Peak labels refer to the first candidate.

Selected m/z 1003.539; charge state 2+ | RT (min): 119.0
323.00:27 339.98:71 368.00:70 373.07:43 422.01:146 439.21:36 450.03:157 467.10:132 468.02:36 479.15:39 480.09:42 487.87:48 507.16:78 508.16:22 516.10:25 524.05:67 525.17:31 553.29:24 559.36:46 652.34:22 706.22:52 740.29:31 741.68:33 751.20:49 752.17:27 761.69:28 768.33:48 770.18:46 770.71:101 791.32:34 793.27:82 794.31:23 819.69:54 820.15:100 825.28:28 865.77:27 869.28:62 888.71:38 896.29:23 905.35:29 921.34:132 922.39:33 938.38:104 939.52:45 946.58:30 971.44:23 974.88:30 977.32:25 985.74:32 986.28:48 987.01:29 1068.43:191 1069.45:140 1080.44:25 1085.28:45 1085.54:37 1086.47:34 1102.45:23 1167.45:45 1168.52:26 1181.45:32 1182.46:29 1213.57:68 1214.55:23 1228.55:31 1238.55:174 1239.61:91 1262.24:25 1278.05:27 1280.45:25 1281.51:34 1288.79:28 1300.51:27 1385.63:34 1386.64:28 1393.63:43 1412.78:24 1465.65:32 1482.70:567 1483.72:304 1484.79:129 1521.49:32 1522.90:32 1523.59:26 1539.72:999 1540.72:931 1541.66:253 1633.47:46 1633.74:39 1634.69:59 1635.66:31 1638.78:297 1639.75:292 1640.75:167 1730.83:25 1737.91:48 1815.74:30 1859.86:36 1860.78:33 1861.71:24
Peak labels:
m/z 1539.72: y14
m/z 1540.72: y14 isotope
m/z 1482.70: y13
m/z 1483.72: y13 isotope
m/z 1638.78: y15
m/z 1639.75: y15 isotope
m/z 1068.43: y9
m/z 1238.55: y11
m/z 450.03: b5-NH3
m/z 1069.45: y9 isotope
m/z 467.10: b5
m/z 921.34: y8
m/z 938.38: b10
m/z 770.71: y14++
m/z 820.15: y15++
m/z 1239.61: y11 isotope
m/z 793.27: y7
m/z 507.16: b6-NH3
m/z 339.98: a4
m/z 368.00: b4
m/z 1213.57: b12
m/z 706.22: y6
m/z 751.20: b8-NH3
m/z 768.33: b8
m/z 1737.91: y16
m/z 559.36: y5
m/z 939.52: b10 isotope
m/z 373.07: y3
m/z 1633.74: b16
m/z 1085.54: b11
m/z 468.02: b5 isotope
m/z 439.21: a5
m/z 1859.86: b18
m/z 1385.63: y12
m/z 1860.78: b18 isotope
m/z 922.39: y8 isotope
m/z 1465.65: y13-NH3
m/z 1181.45: y10
m/z 740.29: a8
m/z 974.88: y18++
m/z 1182.46: y10 isotope
m/z 1386.64: y12 isotope
m/z 825.28: b9
m/z 752.17: b8-NH3 isotope
m/z 1300.51: b13
m/z 794.31: y7 isotope
m/z 1214.55: b12 isotope
m/z 508.16: b6-NH3 isotope
Suggested sequence: GPNVVGPFGLFQSFADLLK
Conf.: near certain
Also possible: n/a
Chemical formula: C96H144N22O25
Share of listed intensity explained: 72%
Cleavages seen: 15 of 18
Neutral mass: 2005.063 Da
Order not shown by the fragments: P2-N3, A15-D16

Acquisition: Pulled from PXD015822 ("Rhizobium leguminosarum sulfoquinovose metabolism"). Taxon: Rhizobium cf. leguminosarum. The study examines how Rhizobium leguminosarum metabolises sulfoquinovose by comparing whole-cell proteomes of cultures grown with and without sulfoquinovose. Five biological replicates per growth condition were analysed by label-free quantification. Conditions of this sample: material: whole cell lysate; treatment: sulfoquinovose. Digested with trypsin. The spectra come from LTQ Orbitrap Elite, and fragmentation was by CID. Fragment m/z values are accurate only to about 0.5.